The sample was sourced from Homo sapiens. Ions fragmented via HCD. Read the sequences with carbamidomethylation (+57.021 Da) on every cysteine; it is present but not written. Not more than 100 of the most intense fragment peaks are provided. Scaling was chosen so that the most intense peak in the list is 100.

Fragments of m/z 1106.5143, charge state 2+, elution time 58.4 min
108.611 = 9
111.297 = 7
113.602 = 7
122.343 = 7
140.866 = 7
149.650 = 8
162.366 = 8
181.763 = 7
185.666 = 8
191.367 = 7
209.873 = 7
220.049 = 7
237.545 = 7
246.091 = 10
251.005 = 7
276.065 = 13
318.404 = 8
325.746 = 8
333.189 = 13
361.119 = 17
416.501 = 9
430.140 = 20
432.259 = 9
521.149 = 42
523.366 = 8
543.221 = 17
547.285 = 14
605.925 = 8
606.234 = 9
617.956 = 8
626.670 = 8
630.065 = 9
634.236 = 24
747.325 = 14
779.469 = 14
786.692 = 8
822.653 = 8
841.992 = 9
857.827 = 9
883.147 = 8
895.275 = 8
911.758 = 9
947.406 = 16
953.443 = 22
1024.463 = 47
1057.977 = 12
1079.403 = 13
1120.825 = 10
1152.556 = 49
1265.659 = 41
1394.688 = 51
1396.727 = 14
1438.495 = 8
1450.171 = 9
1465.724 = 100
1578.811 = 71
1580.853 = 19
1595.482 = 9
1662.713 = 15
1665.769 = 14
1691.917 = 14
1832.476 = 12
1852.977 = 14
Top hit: NMDCIIAEIKAQYDDVASR, 99%
Modifications: only the fixed ones | Calculated monoisotopic mass: 2211.0300 Da | Error: -7.2 ppm | Backbone bonds with an ion: 13 of 18 | Protein match: Keratin, type II cuticular Hb5 (KRT85, P78386) | Position in protein: 287-305 | Protein's organism: Homo sapiens | Neutral mass: 2211.014 Da
Marked peaks: 246.091: b2 | 276.065: internal-DC | 333.189: y3 | 361.119: b3 | 432.259: y4 | 521.149: b4 | 547.285: y5 | 634.236: b5 | 747.325: b6 | 947.406: b8 | 953.443: y8 | 1024.463: y9 | 1152.556: y10 | 1265.659: y11 | 1394.688: y12 | 1465.724: y13 | 1578.811: y14 | 1665.769: b14 | 1691.917: y15